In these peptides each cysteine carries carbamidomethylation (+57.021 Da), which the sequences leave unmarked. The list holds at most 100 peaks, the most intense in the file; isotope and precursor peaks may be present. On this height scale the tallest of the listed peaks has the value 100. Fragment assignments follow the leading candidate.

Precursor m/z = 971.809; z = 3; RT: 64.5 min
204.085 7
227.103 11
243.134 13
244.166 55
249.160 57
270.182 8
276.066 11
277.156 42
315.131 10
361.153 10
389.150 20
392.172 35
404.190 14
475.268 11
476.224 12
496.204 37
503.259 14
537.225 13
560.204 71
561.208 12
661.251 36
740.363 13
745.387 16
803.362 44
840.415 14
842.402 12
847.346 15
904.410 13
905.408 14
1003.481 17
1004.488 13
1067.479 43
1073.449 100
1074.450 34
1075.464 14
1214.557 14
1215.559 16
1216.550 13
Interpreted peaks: 244.166 = y2+ +PK, 803.362 = y7+, 904.410 = y8+ +T, 1067.479 = y9+ +Y, 1214.557 = y10+ +F, 404.190 = b4+, 503.259 = b5+ +V, 745.387 = b7+ +LE, 840.415 = y8-CH4SO+, 1003.481 = y9-CH4SO+, 475.268 = a5+, 270.182 = int GVL, 315.131 = int EGQ, 560.204 = int PEM[+15.9949]AD, 561.208 = int PEM[+15.9949]AD isotope, 905.408 = y8+ isotope, 1004.488 = y9-CH4SO+ isotope, 1215.559 = y10+ isotope
First choice: AFQGVLELEGVEGQELFYTPEM[+15.9949]ADPK
Conf.: 0.90
Other candidates: none in contention
Elemental formula: C131H197N29O44S; Monoisotopic mass: 2912.3790 Da; Backbone bonds with an ion: 8 of 25; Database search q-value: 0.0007; Protein: Agrin (Agrn, A2ASQ1); Protein positions: 1017-1042; Residues the ladder does not order: A1-G4, L6-E7, L8-L16, P20-D24, P25-K26

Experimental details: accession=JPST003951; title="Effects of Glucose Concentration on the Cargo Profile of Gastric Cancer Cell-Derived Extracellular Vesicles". Taxon: Mus musculus. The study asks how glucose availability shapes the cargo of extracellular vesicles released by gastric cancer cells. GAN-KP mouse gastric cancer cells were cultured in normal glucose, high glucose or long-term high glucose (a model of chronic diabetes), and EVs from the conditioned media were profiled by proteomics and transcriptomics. Recorded for this sample: strain: GAN-KP gastric cancer cells; material: extracellular vesicles from conditioned medium. Peptides were produced with trypsin as the protease. The measurements were made on Q Exactive.